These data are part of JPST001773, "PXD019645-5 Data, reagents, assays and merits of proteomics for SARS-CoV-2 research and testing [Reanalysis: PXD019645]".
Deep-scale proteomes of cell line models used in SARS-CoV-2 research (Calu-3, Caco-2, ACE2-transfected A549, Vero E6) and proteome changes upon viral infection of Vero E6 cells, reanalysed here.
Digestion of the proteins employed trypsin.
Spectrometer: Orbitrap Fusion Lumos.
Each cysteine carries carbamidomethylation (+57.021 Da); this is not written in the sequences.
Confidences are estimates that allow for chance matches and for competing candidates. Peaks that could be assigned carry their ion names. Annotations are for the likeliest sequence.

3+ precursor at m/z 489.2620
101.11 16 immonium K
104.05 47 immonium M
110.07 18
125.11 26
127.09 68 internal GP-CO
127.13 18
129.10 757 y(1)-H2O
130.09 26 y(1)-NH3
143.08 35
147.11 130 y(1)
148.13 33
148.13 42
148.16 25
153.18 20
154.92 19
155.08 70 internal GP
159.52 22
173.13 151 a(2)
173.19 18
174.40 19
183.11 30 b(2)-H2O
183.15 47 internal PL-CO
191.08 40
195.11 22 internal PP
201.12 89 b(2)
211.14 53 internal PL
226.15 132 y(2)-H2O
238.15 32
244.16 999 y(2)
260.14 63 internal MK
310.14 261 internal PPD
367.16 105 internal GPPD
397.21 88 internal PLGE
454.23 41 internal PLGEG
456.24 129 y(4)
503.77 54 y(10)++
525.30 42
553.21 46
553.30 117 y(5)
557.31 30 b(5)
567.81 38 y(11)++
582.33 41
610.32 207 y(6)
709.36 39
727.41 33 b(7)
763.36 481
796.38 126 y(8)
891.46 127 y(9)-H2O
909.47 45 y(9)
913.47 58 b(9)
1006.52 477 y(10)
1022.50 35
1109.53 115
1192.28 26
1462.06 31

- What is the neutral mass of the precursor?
  The neutral mass is 1464.764 Da, from (m/z − 1.00728) × 3.

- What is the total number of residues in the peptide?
  14 amino acid residues.

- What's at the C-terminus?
  Residue: lysine (K).

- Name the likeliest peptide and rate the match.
  LSMKPLGEGPPDPK
Probability correct: 99%
Other contenders: -

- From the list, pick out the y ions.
  y1, y2, y4, y5, y6, y8, y9, y10 and y11.

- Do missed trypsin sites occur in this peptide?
  None.

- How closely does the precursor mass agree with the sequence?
  -0.3 ppm, based on a calculated m/z of 489.2622.

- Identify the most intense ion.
  The peak at m/z 244.16 belongs to y(2), i.e. the last 2 residues (PK), charge 1+.